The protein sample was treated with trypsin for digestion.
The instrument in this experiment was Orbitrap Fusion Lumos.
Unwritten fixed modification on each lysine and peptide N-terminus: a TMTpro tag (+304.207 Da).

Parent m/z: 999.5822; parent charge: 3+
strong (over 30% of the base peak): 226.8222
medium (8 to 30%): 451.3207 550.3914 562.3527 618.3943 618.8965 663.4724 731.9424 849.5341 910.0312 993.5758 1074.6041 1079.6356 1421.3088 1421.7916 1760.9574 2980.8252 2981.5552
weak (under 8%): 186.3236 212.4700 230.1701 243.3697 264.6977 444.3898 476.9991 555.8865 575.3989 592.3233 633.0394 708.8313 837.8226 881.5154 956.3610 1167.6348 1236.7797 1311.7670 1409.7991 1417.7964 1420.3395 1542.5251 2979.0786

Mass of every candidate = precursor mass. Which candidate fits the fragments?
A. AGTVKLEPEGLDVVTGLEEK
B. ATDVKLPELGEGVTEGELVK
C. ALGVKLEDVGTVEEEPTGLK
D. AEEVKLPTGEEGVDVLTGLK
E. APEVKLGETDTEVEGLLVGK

B. Matched b and y ion counts: 3 for A, 16 for B, 1 for C, 1 for D and 1 for E.

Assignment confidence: high
Ions assigned: y1 451.3207; y2 550.3914; y3 663.4724; y5 849.5341; y7 1079.6356; y11 1421.7916; y14 1760.9574; b3 592.3233; b5++ 562.3527; b6 1236.7797; b6++ 618.8965; b8++ 731.9424; b11++ 881.5154; b12++ 910.0312; b15++ 1074.6041; b17++ 1167.6348; p-H2O+++ 993.5758